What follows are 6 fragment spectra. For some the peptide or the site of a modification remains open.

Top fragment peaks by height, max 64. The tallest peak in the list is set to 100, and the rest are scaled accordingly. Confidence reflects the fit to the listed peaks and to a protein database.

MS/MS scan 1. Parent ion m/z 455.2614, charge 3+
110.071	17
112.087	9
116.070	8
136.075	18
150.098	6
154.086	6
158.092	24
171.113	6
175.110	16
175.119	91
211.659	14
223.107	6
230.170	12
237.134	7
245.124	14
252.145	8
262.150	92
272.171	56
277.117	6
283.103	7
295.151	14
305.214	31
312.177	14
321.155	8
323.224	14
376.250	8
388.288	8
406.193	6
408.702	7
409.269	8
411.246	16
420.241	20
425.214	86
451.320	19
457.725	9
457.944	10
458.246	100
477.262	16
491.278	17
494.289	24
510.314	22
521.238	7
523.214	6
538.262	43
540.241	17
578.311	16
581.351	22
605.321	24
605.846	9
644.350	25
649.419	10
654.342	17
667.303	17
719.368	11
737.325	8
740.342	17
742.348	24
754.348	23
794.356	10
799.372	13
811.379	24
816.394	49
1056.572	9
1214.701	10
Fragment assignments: none made
Possible identities: unknown

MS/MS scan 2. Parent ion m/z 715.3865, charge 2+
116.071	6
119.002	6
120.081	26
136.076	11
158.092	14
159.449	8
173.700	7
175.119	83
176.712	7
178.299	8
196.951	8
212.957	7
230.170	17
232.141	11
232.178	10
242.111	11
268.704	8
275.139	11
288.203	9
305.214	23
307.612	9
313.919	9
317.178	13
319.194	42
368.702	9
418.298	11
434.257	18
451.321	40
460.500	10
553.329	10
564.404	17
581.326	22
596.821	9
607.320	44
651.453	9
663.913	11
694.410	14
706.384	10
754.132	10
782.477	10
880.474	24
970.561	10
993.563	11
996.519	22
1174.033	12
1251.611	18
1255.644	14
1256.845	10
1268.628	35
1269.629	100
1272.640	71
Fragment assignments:
175.12: y1 +R
607.32: y5
996.52: y8 +FIE
434.26: b1 +[+304.2071]-E
581.33: b2 +F
694.41: b3 +I
880.47: b5 +EG
993.56: b6 +L
1255.64: b8 +FD
158.09: y1-NH3
553.33: a2
706.38: p-H2O++
120.08: immonium F
305.21: intact tag
Possible identities:
  [+304.2071]-EFIEGLFDR (85%)
  another sequence or form (15%)
Chemical formula: C60[13C]7H101N13[15N]2O19; Calculated mass: 1428.7574 Da; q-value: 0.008

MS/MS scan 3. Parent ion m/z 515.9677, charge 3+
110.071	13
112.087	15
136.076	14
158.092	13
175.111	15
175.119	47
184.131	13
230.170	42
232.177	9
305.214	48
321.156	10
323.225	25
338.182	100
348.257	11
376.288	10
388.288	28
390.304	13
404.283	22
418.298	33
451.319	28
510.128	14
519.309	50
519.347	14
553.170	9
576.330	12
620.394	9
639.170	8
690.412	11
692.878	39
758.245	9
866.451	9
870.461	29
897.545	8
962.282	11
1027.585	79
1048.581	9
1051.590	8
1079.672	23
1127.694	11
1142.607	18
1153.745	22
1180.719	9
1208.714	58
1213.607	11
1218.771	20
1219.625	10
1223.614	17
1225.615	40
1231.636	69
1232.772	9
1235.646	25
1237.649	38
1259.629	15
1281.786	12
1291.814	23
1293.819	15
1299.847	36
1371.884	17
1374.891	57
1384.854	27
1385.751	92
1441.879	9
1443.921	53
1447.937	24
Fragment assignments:
175.12: y1 +R
338.18: y2 +Y
1027.59: y6
1142.61: y7 +D
404.28: b1 +[+304.2071]-V
519.31: b2 +D
576.33: b3 +G
1079.67: b5 +AK[+304.2071]
1208.71: b6 +E
158.09: y1-NH3
321.16: y2-NH3
376.29: a1
1180.72: a6
690.41: int GAK[+304.2071]E
112.09: immonium R-NH3
136.08: immonium Y
305.21: intact tag
Possible identities:
  [+304.2071]-VDGAK[+304.2071]EYR (90%)
Chemical formula: C56[13C]14H114N14[15N]4O20; Calculated mass: 1544.8808 Da; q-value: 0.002

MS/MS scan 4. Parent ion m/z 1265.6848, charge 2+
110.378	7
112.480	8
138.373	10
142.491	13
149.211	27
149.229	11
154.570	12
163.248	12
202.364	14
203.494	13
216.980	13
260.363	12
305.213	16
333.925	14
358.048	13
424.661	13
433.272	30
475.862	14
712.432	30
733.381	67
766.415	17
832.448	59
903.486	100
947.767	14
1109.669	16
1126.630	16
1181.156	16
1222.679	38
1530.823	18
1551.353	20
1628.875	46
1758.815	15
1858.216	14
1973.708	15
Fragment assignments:
712.43: y3 +FNK[+304.2071]
1222.68: y8
1530.82: y11 +PPN
433.27: b1 +[+304.2071]-Q
733.38: b4 +GQD
832.45: b5 +V
903.49: b6 +A
305.21: intact tag
Possible identities:
  [+304.2071]-QGQDVAPPPNPGDQIFNK[+304.2071] (90%)
Chemical formula: C100[13C]14H178N26[15N]4O34; Calculated mass: 2529.3473 Da; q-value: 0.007; Organism: Mus musculus

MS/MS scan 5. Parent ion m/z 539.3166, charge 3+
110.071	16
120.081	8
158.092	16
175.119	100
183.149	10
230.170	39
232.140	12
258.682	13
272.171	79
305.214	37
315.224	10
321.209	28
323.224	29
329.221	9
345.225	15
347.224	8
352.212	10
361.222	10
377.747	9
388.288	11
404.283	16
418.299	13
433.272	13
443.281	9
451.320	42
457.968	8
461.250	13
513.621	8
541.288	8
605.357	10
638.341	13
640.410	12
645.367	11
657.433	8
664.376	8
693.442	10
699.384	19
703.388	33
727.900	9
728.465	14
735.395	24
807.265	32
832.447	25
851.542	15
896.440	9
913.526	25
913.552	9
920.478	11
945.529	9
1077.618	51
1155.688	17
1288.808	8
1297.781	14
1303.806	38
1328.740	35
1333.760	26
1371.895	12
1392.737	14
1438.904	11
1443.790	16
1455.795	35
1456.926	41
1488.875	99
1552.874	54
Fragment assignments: none made
Possible identities: no confident match

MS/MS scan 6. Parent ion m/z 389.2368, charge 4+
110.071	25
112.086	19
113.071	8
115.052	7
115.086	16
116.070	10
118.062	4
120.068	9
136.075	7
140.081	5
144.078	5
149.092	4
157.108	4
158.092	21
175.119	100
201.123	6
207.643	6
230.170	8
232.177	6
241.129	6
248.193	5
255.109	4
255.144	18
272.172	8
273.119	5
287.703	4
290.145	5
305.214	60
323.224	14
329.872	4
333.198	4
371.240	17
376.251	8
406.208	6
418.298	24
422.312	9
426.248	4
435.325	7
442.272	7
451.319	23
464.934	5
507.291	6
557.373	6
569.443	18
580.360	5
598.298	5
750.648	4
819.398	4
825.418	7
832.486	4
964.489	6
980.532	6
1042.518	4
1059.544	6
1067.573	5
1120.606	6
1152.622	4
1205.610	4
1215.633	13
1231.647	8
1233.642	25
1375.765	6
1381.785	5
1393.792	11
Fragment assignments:
175.12: y1 +R
290.15: y2 +D
426.25: y4++ +EK[+304.2071]
980.53: y5 +E
418.30: b1 +[+304.2071]-L
287.70: b2++ +R
832.49: b4 +EE
157.11: y1-H2O
158.09: y1-NH3
273.12: y2-NH3
557.37: b2-NH3
112.09: immonium R-NH3
305.21: intact tag
Possible identities:
  [+304.2071]-LREEK[+304.2071]DR (95%)
Chemical formula: C54[13C]14H118N16[15N]4O20; Calculated mass: 1552.9182 Da; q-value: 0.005

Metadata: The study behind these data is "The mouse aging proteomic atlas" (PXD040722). The sample under study is from Mus musculus. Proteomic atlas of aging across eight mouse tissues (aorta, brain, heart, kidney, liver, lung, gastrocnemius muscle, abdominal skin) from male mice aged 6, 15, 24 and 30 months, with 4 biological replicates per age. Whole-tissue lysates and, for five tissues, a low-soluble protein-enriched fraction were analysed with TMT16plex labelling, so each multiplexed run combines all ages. For digestion, trypsin was used. The instrument was Orbitrap Fusion Lumos.